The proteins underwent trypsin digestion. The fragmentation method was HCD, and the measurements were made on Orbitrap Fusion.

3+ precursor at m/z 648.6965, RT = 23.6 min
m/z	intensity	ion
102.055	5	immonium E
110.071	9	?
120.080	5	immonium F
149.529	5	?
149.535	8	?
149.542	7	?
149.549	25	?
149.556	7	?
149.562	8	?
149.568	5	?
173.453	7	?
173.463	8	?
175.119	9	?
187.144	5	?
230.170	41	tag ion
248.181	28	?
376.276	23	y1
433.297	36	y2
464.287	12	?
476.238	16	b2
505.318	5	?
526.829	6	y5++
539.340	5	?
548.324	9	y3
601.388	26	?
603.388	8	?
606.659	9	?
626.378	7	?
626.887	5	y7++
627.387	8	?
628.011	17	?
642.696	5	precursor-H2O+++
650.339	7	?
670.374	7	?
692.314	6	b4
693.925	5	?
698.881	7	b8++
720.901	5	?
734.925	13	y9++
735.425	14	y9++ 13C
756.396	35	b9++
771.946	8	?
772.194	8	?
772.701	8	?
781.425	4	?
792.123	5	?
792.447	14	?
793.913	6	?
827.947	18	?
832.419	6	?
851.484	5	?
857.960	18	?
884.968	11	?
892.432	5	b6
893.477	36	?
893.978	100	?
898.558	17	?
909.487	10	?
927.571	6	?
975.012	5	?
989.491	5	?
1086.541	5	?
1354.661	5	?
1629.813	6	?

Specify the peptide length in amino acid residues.
Its length is 11 residues.

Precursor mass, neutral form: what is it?
Neutral mass = 3 × (m/z − 1.00728) = 1943.068 Da.

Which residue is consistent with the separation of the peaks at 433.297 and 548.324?
The spacing of 115.027 matches aspartate (D), whose residue mass is 115.027.

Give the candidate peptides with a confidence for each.
[TMT6plex]-MDSESLFK[TMT6plex]DGK[TMT6plex] 99%